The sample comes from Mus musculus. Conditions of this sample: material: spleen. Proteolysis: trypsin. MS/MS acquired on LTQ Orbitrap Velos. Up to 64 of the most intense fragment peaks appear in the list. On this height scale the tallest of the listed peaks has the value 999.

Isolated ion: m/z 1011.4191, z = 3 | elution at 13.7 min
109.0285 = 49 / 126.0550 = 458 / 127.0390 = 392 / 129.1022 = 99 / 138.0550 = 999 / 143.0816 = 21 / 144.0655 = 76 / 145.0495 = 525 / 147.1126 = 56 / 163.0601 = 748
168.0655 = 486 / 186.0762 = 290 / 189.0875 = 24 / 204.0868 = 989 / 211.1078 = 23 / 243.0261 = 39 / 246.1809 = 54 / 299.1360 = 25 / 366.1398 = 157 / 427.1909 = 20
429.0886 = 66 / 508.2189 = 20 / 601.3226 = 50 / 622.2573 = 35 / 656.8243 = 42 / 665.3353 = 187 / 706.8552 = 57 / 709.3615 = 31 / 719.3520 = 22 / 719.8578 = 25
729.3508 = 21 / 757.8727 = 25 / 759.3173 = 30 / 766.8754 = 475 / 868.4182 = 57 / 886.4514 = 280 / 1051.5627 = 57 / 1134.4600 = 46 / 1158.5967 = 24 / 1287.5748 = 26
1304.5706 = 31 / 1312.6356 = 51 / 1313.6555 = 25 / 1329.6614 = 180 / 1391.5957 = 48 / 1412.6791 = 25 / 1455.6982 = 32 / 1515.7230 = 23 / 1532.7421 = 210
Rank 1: GN[+1702.5813]GSKPTSPEEVK
Probability correct: 90%
Modified residues: an N-glycan of composition HexNAc2Hex8 on N2 | Molecular formula: C119H198N18O72 | Share of listed intensity explained: 61% | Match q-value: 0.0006 | Neutral mass: 3031.235 Da | Residues whose order the peaks leave open: G1-N2, G3-K5, P6-S8, P9-E11
Fragment ions: 147.11 is y1, 246.18 is y2, 601.32 is y5, 886.45 is y8, 1158.60 is y11, 729.35 is b8, 129.10 is y1-H2O, 427.19 is b5-NH3, 138.06 is ox HexNAc fragment, 144.07 is ox HexNAc fragment, 168.07 is ox HexNAc-2H2O, 186.08 is ox HexNAc-H2O, 204.09 is ox HexNAc, 366.14 is ox HexHexNAc, 665.34 is Y0²⁺, 766.88 is Y1²⁺, 868.42 is Y2²⁺, 1329.66 is Y0, 1532.74 is Y1, 189.09 is int TS